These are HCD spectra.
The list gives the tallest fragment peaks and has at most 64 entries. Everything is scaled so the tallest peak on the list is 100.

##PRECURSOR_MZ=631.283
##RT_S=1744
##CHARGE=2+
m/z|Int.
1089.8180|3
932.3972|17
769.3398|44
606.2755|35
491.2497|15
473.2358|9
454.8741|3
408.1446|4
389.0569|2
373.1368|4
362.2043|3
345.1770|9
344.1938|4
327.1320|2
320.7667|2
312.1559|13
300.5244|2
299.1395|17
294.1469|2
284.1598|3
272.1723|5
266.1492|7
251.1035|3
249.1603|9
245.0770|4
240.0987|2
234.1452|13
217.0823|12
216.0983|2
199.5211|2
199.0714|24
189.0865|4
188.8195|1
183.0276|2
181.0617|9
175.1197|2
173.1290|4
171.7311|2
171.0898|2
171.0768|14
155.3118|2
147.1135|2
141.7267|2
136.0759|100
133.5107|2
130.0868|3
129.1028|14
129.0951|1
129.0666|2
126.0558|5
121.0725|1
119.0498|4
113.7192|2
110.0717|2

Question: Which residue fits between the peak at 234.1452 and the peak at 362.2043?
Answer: They sit 128.0591 apart, and that matches glutamine (Q) (residue mass 128.0586).

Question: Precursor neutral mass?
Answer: Take the m/z, subtract 1.00728, multiply what remains by 2, and you get 1260.551 Da.

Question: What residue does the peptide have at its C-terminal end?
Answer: Lysine, K.

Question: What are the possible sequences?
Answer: ESIYYDEQSK [99%]

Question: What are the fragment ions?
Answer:
y_1	147.1135
y_2	234.1452
y_3	362.2043
y_4	491.2497
y_5	606.2755
y_6	769.3398
y_7	932.3972
b_2	217.0823
y_1-H2O	129.1028
y_1-NH3	130.0868
y_3-H2O	344.1938
y_3-NH3	345.1770
y_4-H2O	473.2358
b_2-H2O	199.0714
b_3-H2O	312.1559
a_2	189.0865
internal QS	216.0983
internal DE	245.0770
internal DEQ	373.1368
internal YDE	408.1446
immonium Y	136.0759

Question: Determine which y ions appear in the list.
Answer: y1, y2, y3, y4, y5, y6 and y7.

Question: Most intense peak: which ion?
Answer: The ion immonium Y accounts for m/z 136.0759: the immonium ion of tyrosine.

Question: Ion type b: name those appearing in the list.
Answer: b2.